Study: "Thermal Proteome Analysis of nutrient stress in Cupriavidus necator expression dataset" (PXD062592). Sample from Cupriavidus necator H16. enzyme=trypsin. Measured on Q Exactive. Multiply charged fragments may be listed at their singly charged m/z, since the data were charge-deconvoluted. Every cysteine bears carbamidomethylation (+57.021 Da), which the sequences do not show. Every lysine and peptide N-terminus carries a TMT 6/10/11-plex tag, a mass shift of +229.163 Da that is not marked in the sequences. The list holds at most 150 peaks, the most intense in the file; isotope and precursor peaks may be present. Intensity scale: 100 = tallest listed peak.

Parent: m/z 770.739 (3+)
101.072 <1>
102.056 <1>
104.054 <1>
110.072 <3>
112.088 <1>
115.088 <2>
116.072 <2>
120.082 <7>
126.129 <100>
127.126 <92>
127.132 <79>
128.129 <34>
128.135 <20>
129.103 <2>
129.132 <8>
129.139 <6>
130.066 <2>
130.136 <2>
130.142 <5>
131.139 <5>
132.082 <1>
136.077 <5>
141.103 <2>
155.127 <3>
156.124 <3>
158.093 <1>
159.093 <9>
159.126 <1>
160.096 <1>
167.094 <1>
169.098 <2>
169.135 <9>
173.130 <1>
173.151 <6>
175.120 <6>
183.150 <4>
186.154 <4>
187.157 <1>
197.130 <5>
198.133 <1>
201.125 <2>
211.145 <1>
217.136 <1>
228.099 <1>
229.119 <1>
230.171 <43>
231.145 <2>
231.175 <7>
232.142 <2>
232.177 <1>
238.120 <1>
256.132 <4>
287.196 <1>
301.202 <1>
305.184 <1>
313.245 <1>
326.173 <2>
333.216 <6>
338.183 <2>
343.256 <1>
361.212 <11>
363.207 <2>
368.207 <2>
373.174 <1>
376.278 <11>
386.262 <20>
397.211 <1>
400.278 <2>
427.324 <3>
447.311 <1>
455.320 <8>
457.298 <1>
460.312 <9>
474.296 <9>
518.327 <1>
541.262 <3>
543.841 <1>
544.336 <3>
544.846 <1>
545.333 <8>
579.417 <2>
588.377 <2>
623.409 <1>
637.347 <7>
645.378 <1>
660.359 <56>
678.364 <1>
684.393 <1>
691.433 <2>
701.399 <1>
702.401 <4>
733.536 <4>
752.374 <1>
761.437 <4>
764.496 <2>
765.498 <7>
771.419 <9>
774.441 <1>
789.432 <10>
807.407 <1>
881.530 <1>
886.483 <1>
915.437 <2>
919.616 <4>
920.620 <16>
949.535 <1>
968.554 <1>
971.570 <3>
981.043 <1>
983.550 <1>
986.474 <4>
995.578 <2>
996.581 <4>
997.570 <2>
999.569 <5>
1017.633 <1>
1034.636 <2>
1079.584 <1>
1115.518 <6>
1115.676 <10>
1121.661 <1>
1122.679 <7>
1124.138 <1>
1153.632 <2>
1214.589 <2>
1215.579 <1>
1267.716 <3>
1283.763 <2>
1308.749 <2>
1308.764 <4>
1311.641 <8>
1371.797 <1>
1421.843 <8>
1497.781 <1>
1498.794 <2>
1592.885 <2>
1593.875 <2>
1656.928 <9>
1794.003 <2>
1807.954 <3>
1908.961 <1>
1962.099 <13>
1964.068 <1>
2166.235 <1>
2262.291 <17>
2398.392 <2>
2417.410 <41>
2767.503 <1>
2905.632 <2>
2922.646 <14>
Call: GLGSTGSPLPVEAYDWIYR
Match confidence: good
Formula: C104[13C]4H161N24[15N]O31
Calculated mass: 2309.1895 Da
Matched intensity: 51%
Cleavages seen: 16 of 18
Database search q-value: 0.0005
Protein: Acetoacetate--CoA ligase (H16_A2860, Q0K7T4)
Peak labels:
102.056,imm E
112.088,imm R-NH3
126.129,reporter
127.126,reporter
127.132,reporter
128.129,reporter
128.135,reporter
129.132,reporter
129.139,reporter
130.136,reporter
130.142,reporter
131.139,reporter
136.077,imm Y
158.093,y1-NH3
159.093,imm W
160.096,imm W 13C
175.120,y1
230.171,cleaved tag
231.175,cleaved tag 13C
232.177,cleaved tag 13C2
338.183,y2
400.278,b2
457.298,b3
544.336,b4
637.347,y4
645.378,b5
684.393,b6-H2O
702.401,b6
752.374,y5
761.437,a7
789.432,b7
886.483,b8
915.437,y6
971.570,a9
986.474,y7
999.569,b9
1115.518,y8
1214.589,y9
1311.641,y10